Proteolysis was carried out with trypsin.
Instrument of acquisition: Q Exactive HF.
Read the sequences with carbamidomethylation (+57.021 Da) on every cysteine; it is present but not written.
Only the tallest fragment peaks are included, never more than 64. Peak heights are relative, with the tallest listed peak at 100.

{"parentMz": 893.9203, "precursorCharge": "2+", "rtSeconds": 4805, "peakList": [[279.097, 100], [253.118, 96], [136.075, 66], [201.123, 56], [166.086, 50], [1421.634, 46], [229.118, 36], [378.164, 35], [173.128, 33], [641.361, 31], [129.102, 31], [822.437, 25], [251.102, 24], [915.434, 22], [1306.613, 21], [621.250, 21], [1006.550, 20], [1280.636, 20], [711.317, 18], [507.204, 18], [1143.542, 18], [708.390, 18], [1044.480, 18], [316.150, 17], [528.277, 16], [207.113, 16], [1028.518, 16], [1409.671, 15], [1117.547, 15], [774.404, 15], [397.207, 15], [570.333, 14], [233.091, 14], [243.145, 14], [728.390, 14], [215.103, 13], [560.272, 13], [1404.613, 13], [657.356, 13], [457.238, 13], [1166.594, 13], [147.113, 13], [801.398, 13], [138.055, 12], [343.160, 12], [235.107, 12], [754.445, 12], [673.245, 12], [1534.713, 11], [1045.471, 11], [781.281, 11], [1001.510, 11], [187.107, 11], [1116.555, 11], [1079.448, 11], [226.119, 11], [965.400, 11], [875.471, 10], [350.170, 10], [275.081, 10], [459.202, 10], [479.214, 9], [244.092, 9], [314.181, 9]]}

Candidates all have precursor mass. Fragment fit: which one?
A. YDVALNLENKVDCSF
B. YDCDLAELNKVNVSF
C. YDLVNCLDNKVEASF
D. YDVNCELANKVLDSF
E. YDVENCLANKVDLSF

Choice E, YDVENCLANKVDLSF. Matched b and y ion counts: 6 for A, 4 for B, 4 for C, 13 for D and 19 for E.

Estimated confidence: firm, 99%
Peak annotations: immonium Y (136.08), y1 (166.09), int(LS-CO) (173.13), int(DV-CO) (187.11), int(LS) (201.12), int(DV) (215.10), int(VE) (229.12), y2-H2O (235.11), int(NK) (243.15), int(EN) (244.09), a2 (251.10), y2 (253.12), int(NC) (275.08), b2 (279.10), int(ANK) (314.18), int(DLS) (316.15), int(VEN) (343.16), a3 (350.17), b3 (378.16), int(NKVD) (457.24), int(NCLA) (459.20), a4 (479.21), b4 (507.20), b5 (621.25), y6 (708.39), b12²⁺ (711.32), b6 (781.28), y7 (822.44), y8-H2O (875.47), b8 (965.40), y9 (1006.55), b9 (1079.45), y10 (1166.59), y11 (1280.64), b11 (1306.61), b12-NH3 (1404.61), y12 (1409.67), b12 (1421.63), b13 (1534.71)